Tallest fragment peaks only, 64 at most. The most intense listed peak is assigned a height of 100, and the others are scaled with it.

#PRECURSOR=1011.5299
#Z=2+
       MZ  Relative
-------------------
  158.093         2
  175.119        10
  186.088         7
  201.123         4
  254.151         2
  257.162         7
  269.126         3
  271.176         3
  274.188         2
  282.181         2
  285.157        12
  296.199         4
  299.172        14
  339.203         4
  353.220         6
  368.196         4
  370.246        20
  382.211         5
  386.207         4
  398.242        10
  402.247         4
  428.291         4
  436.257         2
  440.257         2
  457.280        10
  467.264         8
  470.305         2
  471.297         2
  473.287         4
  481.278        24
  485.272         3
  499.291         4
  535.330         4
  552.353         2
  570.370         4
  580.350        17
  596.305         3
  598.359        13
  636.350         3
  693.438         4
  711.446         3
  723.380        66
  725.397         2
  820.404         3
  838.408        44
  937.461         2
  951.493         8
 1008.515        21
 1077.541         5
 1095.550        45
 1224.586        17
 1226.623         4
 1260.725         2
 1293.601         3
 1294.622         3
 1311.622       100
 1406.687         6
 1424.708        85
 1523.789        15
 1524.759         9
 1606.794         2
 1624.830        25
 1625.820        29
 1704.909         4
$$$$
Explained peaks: 158.093 is y1-NH3 | 175.119 is y1 | 186.088 is internal-GAG | 201.123 is internal-VT | 257.162 is y2-NH3 | 271.176 is a4 | 274.188 is y2 | 285.157 is internal-GAGV | 299.172 is b4 | 370.246 is a5 | 398.242 is b5 | 402.247 is y3 | 471.297 is a6 | 473.287 is y4 | 481.278 is b6-H2O | 499.291 is b6 | 580.350 is b7-H2O | 598.359 is b7 | 636.350 is y5 | 693.438 is b8-H2O | 711.446 is b8 | 723.380 is y6 | 820.404 is y7-H2O | 838.408 is y7 | 951.493 is y8 | 1008.515 is y9 | 1077.541 is y10-H2O | 1095.550 is y10 | 1224.586 is y11 | 1293.601 is y12-H2O | 1311.622 is y12 | 1406.687 is y13-H2O | 1424.708 is y13 | 1523.789 is y14 | 1624.830 is y15 | 1625.820 is y15 isotope
Peptide: LGAGVTVISESGIN(deam)SYAQVR, probability 99%
Modified residues: deamidation on N14; Chemical formula: C87H144N24O31; Theoretical neutral mass: 2021.0429 Da; Matched intensity: 86%; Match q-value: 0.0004; Neutral mass: 2021.045 Da; Order not shown by the fragments: L1-G4

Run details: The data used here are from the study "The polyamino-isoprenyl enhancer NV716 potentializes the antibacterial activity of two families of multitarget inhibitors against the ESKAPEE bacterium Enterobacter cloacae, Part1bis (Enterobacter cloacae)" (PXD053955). Biological source: Enterobacter cloacae. Sample conditions: strain: ATCC 23355; material: cell lysate; extract: streptavidin enrichment of click-labelled proteins. Digestion of the proteins employed trypsin. The instrument in this experiment was Q Exactive Plus. Processing: isotope clusters collapsed and converted to charge 1; other peaks left as measured.